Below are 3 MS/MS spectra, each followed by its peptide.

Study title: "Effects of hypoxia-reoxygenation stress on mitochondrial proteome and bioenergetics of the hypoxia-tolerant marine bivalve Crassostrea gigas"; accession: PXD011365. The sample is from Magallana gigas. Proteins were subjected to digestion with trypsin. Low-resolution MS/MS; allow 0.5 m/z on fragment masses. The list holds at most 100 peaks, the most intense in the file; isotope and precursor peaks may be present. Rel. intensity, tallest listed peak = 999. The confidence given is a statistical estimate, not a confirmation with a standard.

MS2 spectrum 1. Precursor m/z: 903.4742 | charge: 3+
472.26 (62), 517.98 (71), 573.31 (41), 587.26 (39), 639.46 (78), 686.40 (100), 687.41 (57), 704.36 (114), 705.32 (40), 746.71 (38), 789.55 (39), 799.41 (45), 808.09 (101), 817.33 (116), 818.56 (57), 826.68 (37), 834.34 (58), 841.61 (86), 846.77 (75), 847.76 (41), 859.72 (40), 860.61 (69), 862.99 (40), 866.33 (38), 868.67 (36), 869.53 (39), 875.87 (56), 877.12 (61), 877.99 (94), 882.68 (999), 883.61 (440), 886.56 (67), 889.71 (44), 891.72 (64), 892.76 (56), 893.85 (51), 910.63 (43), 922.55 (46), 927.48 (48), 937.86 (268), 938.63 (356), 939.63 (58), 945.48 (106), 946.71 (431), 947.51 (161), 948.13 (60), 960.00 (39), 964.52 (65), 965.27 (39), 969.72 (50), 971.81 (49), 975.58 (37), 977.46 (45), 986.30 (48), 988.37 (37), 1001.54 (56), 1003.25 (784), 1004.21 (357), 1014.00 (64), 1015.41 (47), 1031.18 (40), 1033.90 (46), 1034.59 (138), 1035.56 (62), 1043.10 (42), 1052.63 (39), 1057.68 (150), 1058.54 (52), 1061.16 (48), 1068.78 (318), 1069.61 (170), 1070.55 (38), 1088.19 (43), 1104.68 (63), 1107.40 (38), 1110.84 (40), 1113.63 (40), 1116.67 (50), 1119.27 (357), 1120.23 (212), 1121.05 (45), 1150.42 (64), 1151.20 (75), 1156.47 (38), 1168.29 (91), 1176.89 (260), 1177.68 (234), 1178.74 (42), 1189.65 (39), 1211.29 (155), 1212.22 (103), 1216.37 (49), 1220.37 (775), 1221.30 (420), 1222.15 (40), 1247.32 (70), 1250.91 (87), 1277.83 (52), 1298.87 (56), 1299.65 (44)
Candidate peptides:
* LGVSDTMLQPFLEGWPLHQVIEAK, probability 99%
Molecular formula: C125H194N30O35S
Bonds covered: 10 of 23
Residues the ladder does not order: L1-V3, P10-F11, L12-E13, G14-W15, P16-K24
What each peak is: 1034.59 y9, 1277.83 y11, 882.68 y15²⁺, 946.71 y16²⁺, 1003.25 y17²⁺, 1068.78 y18²⁺, 1119.27 y19²⁺, 1176.89 y20²⁺, 1220.37 y21²⁺, 472.26 b5, 573.31 b6, 704.36 b7, 817.33 b8, 945.48 b9, 1189.65 b11, 1211.29 y21-H2O²⁺, 686.40 b7-H2O, 705.32 b7 M+1, 1035.56 y9 M+1

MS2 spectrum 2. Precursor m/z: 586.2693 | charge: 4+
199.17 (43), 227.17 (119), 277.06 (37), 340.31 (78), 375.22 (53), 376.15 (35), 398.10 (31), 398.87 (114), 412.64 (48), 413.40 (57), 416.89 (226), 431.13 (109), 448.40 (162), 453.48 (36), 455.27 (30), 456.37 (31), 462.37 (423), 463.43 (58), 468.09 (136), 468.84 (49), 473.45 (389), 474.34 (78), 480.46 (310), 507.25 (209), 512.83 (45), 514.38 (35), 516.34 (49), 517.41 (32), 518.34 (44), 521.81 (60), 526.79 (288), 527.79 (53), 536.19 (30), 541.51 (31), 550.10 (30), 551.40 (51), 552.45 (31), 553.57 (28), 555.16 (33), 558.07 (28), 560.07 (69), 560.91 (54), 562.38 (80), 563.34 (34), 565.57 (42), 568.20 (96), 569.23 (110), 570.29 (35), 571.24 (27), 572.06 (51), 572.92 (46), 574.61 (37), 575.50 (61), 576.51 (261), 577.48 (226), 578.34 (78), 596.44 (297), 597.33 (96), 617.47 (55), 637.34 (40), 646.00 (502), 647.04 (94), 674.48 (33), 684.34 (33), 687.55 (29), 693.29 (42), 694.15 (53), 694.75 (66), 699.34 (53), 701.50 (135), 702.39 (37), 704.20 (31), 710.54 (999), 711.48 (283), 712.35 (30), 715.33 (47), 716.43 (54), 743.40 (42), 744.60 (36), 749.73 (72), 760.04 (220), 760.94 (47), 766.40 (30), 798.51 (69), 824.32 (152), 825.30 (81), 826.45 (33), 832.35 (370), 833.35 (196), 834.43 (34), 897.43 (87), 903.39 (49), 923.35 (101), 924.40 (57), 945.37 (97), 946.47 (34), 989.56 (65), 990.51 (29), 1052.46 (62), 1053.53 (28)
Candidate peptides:
* DFNHYFVEVC[+57.0215]KPGEGETWK, probability 99%
Molecular formula: C107H148N26O32S
Bonds covered: 5 of 18
Residues the ladder does not order: D1-F6, C10-K11, P12-K19
What each peak is: 903.39 y8, 596.44 y10²⁺, 646.00 y11²⁺, 431.13 y11³⁺, 710.54 y12²⁺, 824.32 b6, 923.35 b7, 462.37 b7²⁺, 1052.46 b8, 526.79 b8²⁺, 576.51 b9²⁺, 480.46 b11³⁺, 701.50 y12-H2O²⁺, 760.04 y13²⁺ or b12-H2O²⁺, 825.30 b6 M+1, 924.40 b7 M+1, 1053.53 b8 M+1

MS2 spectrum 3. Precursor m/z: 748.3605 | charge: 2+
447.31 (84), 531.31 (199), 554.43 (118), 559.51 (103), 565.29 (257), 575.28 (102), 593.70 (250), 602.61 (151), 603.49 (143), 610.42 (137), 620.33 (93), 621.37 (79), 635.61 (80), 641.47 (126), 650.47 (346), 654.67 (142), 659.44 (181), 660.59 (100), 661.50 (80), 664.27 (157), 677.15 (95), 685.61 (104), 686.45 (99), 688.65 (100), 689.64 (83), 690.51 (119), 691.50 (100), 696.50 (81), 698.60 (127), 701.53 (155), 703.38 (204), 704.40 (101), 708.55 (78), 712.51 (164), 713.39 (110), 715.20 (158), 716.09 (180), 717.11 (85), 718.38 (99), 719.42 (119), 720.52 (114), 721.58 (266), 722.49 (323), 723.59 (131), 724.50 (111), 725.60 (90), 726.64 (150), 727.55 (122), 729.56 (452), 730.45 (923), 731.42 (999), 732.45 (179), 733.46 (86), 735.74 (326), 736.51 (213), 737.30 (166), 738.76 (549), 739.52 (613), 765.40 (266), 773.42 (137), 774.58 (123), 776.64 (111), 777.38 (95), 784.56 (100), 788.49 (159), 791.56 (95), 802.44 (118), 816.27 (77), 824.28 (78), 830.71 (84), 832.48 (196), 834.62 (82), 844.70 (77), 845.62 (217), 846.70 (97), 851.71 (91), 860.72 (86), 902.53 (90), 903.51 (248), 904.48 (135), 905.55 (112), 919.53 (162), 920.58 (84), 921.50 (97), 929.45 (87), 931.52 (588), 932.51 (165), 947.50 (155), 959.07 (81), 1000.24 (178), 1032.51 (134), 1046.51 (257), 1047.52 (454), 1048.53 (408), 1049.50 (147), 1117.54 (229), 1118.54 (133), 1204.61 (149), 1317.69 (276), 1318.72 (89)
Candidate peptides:
* RPSYAGVTVGESLC[+57.0215], probability 99%
Molecular formula: C63H102N18O22S
Bonds covered: 7 of 13
Residues the ladder does not order: R1-A5, G6-V7, G10-E11
What each peak is: 565.29 y5, 664.27 y6, 765.40 y7, 921.50 y9, 575.28 b5, 731.42 b7, 832.48 b8, 931.52 b9, 1117.54 b11, 1204.61 b12, 1317.69 b13, 739.52 precursor-H2O²⁺, 732.45 b7 M+1, 932.51 b9 M+1, 1118.54 b11 M+1, 1318.72 b13 M+1